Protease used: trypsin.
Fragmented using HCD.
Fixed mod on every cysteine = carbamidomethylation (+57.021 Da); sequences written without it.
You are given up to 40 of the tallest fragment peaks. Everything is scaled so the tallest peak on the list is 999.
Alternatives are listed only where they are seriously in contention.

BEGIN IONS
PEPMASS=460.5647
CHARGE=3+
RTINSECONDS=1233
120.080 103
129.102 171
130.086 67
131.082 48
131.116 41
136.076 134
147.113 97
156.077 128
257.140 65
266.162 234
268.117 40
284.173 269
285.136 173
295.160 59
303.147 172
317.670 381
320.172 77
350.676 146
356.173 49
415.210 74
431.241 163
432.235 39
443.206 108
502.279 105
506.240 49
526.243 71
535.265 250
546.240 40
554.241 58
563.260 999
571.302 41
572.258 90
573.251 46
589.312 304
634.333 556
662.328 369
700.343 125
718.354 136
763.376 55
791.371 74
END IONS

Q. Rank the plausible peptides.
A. YREGGVESAFHK
Match probability: 99%

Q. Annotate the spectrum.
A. 563.260 = b5 | 634.333 = a6 | 662.328 = b6 | 589.312 = y5 | 284.173 = y2 | 535.265 = a5 | 266.162 = y2-H2O | 285.136 = internal-FH | 303.147 = b2-NH3 | 129.102 = y1-H2O | 431.241 = y3 | 350.676 = y6-H2O++ | 718.354 = y6 | 136.076 = Imm-Y | 700.343 = y6-H2O | 443.206 = internal-SAFH | 502.279 = y4 | 120.080 = Imm-F | 147.113 = y1 | 320.172 = b2 | 791.371 = b7 | 130.086 = y1-NH3 | 257.140 = internal-FH-CO | 295.160 = y5++ | 763.376 = a7 | 506.240 = b4 | 356.173 = internal-AFH | 571.302 = y5-H2O

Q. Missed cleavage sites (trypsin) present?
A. The peptide has 1, after R2.

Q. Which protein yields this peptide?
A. Macrophage-capping protein (Capg, P24452), residues 117 to 128.